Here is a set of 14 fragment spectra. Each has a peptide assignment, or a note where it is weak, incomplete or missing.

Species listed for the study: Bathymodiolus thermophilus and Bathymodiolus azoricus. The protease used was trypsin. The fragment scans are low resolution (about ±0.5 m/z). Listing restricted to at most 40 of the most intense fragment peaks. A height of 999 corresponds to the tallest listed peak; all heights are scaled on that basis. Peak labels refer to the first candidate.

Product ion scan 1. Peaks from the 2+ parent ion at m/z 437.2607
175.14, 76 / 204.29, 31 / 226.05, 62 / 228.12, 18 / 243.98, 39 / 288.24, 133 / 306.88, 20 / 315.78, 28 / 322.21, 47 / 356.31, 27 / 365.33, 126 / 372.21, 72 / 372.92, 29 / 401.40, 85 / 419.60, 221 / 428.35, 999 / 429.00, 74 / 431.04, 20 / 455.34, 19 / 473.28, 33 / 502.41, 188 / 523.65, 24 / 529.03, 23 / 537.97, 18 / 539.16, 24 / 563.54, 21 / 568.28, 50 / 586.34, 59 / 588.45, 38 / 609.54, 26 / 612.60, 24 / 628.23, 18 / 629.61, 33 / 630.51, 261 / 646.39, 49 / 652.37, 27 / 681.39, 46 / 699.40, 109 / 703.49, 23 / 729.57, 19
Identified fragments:
mz,ion
175.14,y1
288.24,y2
401.40,y3
502.41,y4
630.51,y5
315.78,y5^2
365.33,y6^2
372.21,b4
473.28,b5
586.34,b6
699.40,b7
226.05,b3-H2O
455.34,b5-H2O
568.28,b6-H2O
681.39,b7-H2O
428.35,precursor-H2O^2
Peptide call: GSVQTILR (95%)

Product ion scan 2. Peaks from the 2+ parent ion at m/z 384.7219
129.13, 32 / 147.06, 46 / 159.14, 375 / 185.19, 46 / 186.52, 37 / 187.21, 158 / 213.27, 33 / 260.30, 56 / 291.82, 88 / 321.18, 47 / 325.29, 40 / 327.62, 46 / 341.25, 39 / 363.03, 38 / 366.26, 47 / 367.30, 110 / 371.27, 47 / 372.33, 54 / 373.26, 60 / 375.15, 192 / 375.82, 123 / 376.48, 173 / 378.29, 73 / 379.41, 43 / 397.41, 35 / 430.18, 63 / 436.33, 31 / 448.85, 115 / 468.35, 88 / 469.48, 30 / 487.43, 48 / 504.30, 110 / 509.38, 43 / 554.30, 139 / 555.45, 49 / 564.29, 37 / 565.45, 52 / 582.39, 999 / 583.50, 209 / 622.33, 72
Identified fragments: -
Peptide call: no peptide assigned

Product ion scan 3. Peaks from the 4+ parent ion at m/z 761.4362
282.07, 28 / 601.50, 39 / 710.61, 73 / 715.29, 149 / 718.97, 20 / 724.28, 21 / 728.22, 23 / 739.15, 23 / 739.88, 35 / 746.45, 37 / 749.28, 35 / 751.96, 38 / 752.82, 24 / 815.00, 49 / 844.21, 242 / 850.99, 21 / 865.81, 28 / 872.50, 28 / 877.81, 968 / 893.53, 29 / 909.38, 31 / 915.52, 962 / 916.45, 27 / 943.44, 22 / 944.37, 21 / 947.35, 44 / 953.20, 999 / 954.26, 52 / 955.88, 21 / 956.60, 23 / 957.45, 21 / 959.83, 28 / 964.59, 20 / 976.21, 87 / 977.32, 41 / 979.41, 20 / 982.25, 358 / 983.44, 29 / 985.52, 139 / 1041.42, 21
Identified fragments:
mz,ion
715.29,y12^2
844.21,y22^3
877.81,y23^3
915.52,y24^3
953.20,y25^3
982.25,y26^3
976.21,y26-H2O^3
Peptide call: VSIITSQVTLSELNKLDEKEITLEVLK (90%)

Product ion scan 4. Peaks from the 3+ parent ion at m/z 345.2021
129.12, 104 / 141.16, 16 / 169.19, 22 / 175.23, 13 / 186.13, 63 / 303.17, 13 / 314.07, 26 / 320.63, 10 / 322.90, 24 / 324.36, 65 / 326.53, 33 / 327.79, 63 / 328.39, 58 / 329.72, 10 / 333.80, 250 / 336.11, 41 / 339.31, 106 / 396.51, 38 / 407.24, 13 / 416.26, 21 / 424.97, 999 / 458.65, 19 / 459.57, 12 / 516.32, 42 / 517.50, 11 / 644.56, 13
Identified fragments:
mz,ion
516.32,y5
322.90,y6^2
396.51,y7^2
424.97,y8^2
326.53,y9^3
186.13,b2
169.19,b2-NH3
339.31,precursor-H2O^3
517.50,y5 isotope
Peptide call: GKGFQGGVKR (98%)

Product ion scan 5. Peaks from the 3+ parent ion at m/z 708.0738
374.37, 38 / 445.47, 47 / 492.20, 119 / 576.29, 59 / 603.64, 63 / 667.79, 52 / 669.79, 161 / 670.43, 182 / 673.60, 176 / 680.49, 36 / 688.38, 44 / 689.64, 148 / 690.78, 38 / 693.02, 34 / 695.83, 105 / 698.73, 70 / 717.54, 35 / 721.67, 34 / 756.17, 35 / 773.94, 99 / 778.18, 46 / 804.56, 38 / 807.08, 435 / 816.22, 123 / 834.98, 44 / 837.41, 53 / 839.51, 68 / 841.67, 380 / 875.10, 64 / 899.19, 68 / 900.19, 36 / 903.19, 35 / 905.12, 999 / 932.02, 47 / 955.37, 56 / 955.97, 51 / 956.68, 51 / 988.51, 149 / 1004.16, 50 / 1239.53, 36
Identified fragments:
mz,ion
374.37,y4
445.47,y5
576.29,y6
689.64,y7
807.08,y16^2
905.12,y18^2
667.79,b13^2
717.54,b14^2
773.94,b15^2
875.10,b17^2
932.02,b19^2
988.51,b20^2
841.67,y9-H2O
693.02,y14-H2O^2
492.20,b5-H2O
690.78,y7 isotope
Peptide call: EAIPVPIFDPLAAVIMAGGIK (90%)

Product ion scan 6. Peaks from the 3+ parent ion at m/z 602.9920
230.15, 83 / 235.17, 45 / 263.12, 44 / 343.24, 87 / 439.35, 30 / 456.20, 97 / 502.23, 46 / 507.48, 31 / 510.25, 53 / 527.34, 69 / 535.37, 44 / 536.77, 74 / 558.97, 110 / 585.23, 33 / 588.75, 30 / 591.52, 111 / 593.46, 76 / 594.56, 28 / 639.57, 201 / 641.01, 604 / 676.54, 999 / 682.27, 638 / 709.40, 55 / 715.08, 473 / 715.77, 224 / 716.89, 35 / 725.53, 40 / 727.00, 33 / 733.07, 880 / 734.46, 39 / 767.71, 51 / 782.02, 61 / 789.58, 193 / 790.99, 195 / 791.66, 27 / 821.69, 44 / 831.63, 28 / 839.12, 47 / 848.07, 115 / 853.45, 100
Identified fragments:
mz,ion
507.48,y4
641.01,y11^2
676.54,y12^2
733.07,y13^2
789.58,y14^2
230.15,b2
343.24,b3
456.20,b4
527.34,b5
853.45,y7-H2O
439.35,b4-NH3
510.25,b5-NH3
Peptide call: DNLLAPAQINHLANFR (90%)

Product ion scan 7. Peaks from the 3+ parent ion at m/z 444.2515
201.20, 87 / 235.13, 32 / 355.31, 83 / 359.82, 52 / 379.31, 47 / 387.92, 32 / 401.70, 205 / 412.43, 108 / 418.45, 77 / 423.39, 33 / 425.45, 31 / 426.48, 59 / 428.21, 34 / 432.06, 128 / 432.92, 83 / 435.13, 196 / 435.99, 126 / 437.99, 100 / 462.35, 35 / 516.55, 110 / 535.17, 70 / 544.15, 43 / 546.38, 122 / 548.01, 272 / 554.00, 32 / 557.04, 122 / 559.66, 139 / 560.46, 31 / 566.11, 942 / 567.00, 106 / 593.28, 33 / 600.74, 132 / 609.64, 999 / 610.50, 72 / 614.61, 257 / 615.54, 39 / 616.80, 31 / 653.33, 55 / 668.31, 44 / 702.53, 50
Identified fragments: -
Peptide call: unknown

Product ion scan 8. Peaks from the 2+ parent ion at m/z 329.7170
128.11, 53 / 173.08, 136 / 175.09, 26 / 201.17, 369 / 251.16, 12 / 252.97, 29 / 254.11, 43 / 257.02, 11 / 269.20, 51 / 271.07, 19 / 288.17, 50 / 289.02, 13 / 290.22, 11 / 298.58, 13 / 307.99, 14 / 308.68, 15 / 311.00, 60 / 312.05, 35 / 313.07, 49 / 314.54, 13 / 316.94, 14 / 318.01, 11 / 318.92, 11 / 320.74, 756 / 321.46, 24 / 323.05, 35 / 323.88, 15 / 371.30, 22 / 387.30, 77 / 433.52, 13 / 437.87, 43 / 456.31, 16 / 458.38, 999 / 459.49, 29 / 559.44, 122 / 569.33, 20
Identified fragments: -
Peptide call: not identified

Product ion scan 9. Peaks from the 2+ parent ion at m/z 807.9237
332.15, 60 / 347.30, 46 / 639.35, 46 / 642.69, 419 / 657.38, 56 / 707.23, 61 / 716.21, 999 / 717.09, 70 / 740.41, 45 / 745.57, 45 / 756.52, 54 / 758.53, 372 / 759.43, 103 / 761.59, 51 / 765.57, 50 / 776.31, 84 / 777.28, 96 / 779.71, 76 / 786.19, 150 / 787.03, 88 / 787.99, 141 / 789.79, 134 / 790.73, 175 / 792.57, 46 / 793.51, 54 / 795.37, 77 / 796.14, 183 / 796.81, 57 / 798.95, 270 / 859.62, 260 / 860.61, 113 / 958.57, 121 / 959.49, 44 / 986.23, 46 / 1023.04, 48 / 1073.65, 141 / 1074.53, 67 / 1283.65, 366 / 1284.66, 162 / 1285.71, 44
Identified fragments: -
Peptide call: not identified

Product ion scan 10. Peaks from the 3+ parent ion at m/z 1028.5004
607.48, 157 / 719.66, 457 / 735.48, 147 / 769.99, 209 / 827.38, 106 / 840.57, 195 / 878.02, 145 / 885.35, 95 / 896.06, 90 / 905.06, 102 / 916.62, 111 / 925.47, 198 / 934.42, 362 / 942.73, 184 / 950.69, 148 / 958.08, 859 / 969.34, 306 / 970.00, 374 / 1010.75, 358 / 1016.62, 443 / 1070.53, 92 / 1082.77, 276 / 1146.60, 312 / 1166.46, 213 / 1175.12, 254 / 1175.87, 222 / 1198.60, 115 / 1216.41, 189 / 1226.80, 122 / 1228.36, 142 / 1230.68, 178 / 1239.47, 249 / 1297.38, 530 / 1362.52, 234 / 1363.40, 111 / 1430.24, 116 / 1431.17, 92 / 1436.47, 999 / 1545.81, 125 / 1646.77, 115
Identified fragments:
mz,ion
607.48,y5
735.48,y6
950.69,y8
769.99,y14^2
827.38,y15^2
878.02,y16^2
934.42,y17^2
1545.81,b15
1239.47,b24^2
1010.75,y19-H2O^2
1198.60,b12-H2O
1166.46,b23-H2O^2
1175.12,b23^2 or y22-H2O^2
Peptide call: TTLSNLSTLDGILTDPSSSETSQQPEYAK (90%)

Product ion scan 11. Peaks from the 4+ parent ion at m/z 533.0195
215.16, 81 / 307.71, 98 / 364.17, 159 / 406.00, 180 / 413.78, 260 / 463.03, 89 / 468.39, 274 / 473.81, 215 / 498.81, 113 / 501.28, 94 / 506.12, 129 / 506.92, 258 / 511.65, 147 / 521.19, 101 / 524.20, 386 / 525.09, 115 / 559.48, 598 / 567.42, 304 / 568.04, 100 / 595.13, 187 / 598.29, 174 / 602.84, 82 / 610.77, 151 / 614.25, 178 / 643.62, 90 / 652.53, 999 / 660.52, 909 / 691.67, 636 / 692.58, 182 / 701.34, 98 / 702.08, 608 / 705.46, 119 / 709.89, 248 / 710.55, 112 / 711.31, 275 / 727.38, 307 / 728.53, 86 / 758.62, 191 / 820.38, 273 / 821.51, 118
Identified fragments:
mz,ion
559.48,y10^2
595.13,y11^2
652.53,y12^2
702.08,y13^2
758.62,y14^2
501.28,b4
614.25,b5
307.71,b5^2
727.38,b6
364.17,b6^2
413.78,b7^2
506.92,b9^2
643.62,y6 or y12-H2O^2
728.53,b6 isotope
Peptide call: HSM(+15.99)ELLVDAPMDMGLGIKR (80%); or HSMELLVDAPMDM(+15.99)GLGIKR (5%)
The peaks do not settle the modification site.

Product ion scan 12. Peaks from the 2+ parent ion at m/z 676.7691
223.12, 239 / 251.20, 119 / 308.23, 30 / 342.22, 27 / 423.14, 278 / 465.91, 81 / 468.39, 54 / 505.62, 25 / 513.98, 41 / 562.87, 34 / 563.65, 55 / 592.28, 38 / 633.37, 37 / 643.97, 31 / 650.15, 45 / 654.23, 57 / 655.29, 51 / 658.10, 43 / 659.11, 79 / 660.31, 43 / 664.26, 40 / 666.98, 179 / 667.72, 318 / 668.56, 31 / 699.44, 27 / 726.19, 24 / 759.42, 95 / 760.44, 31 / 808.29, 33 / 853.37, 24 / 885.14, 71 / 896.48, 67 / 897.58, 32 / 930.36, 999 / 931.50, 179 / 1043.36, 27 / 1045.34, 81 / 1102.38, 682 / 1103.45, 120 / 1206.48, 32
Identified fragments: -
Peptide call: no confident match

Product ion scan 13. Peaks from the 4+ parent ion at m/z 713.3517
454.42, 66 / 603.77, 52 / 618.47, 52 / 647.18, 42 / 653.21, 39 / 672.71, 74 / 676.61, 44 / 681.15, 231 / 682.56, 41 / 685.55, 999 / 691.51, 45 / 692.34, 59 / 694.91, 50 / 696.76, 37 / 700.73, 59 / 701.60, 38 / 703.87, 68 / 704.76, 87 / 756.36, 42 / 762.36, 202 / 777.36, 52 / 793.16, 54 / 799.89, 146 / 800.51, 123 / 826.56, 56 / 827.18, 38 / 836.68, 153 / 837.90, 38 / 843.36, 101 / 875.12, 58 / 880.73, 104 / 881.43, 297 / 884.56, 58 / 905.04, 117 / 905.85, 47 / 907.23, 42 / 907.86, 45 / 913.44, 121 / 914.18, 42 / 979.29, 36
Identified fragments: -
Peptide call: unassigned

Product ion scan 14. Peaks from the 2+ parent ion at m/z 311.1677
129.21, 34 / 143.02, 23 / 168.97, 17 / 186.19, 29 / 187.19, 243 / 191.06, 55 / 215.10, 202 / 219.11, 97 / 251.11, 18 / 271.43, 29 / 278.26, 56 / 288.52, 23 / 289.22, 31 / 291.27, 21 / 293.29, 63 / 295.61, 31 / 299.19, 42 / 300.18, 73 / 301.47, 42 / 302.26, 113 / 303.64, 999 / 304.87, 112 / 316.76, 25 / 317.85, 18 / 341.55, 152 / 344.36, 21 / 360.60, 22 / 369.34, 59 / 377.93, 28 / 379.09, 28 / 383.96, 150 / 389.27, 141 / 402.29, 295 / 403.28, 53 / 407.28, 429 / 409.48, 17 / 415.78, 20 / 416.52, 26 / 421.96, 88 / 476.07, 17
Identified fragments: -
Peptide call: no reliable match